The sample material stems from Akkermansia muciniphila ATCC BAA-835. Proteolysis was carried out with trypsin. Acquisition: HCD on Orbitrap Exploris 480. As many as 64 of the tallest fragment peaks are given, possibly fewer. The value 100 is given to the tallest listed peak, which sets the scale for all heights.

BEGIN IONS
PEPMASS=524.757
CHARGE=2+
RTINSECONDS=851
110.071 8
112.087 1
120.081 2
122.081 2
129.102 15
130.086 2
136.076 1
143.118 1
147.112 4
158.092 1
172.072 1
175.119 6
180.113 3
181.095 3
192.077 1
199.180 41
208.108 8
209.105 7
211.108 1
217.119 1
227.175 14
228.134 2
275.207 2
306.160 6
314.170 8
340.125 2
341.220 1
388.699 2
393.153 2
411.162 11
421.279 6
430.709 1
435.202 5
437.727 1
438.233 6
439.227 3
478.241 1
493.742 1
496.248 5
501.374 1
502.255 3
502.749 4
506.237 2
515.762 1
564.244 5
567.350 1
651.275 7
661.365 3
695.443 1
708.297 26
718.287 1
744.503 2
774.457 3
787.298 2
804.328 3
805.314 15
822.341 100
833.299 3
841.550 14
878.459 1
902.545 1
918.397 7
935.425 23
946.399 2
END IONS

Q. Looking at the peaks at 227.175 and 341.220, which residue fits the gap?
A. The gap comes to 114.045. The residue that fits is asparagine (N), residue mass 114.043.

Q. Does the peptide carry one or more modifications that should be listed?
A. None.

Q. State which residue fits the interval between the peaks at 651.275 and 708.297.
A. Gap of 57.022 observed, consistent with residue mass 57.021 for glycine (G).

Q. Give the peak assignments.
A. 112.09 is imm(R-NH3), 158.09 is y1-NH3, 172.07 is internal-NG, 175.12 is y1, 199.18 is a2, 227.18 is b2, 228.13 is internal-LN, 306.16 is y2, 341.22 is b3, 435.20 is y3, 564.24 is y4, 651.28 is y5, 708.30 is y6, 804.33 is y7-H2O, 805.31 is y7-NH3, 822.34 is y7, 918.40 is y8-NH3, 935.43 is y8

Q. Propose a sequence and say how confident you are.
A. ILNGSEEMR, probability 99%